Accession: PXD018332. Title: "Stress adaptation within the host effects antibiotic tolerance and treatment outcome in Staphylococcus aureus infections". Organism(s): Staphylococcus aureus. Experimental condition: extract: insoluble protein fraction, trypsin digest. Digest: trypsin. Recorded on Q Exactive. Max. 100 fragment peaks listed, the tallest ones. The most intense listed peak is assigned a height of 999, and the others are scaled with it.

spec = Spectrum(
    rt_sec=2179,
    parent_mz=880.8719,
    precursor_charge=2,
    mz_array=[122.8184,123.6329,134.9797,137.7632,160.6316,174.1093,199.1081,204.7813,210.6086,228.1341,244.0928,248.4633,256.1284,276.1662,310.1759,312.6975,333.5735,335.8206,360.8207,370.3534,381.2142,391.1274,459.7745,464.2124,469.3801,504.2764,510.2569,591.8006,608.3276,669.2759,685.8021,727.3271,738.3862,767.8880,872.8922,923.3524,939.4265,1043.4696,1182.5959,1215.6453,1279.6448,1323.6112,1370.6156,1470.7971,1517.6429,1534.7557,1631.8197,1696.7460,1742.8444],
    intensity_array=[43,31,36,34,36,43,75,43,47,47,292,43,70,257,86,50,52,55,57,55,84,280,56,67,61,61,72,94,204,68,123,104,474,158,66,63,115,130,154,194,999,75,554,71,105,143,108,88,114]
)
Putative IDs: {"DQM(+15.99)PTEEEQFEAYK": "90%"}
Modified residues: oxidation on M3
Molecular formula: C75H109N17O30S
Theoretical neutral mass: 1759.7247 Da
Mass error: +2.6 ppm
Matched intensity: 27%
Observed mass: 1759.729 Da
Residues the ladder does not order: D1-Q2, P4-E6, E7-F10, Y13-K14
Marked peaks:
y11 1370.6156
b2 244.0928
b3 391.1274
y8 1043.4696
y11(2+) 685.8021
y12 1517.6429
y2 310.1759
y3 381.2142
y4 510.2569